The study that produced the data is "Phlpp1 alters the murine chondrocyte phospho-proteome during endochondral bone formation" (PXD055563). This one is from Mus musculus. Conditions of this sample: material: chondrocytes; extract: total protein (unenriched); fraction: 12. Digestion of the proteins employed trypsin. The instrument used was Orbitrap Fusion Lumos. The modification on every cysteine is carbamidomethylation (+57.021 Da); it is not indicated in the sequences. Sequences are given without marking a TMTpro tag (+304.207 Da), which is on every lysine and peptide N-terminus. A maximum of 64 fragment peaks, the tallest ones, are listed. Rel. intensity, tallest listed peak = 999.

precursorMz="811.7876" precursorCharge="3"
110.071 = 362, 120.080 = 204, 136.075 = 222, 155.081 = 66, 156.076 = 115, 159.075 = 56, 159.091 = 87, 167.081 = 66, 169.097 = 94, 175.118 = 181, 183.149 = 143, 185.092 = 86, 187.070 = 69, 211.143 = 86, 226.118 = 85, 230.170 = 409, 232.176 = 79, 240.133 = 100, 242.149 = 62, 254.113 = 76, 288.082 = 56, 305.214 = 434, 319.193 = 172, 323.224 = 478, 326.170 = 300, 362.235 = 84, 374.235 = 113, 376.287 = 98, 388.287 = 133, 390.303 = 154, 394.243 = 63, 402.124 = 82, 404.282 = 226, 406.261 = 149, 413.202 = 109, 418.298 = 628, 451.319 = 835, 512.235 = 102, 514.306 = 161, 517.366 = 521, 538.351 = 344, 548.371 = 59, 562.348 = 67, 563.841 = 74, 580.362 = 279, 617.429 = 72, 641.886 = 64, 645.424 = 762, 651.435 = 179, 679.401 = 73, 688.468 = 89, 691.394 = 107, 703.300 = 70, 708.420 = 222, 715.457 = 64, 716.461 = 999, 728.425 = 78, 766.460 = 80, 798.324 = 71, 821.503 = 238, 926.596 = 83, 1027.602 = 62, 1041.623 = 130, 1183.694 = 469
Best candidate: LVQAPLDADGDNVLQEK, 0.99
Mods: only the fixed ones | Calculated monoisotopic mass: 2432.3408 Da | Matched intensity: 54% | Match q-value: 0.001 | Protein: Kinesin-like protein KIF23 (Kif23, E9Q5G3) | Observed mass: 2432.341 Da
Peak assignments:
- b4, 716.46
- y1, 451.32
- b3, 645.42
- b1, 418.30
- b2, 517.37
- tag ion, 305.21
- int. PLD, 326.17
- y2, 580.36
- y4, 821.50
- y3, 708.42
- a1, 390.30
- int. PL-CO, 183.15
- b7, 1041.62
- y3-NH3, 691.39
- int. PLDAD, 512.24
- int. AP, 169.10
- a4, 688.47
- int. PL, 211.14
- b6, 926.60
- int. DGDN, 402.12
- a3, 617.43
- int. DA, 187.07
- y2-H2O, 562.35
- int. LQ, 242.15
- int. DA-CO, 159.08
- int. DGD, 288.08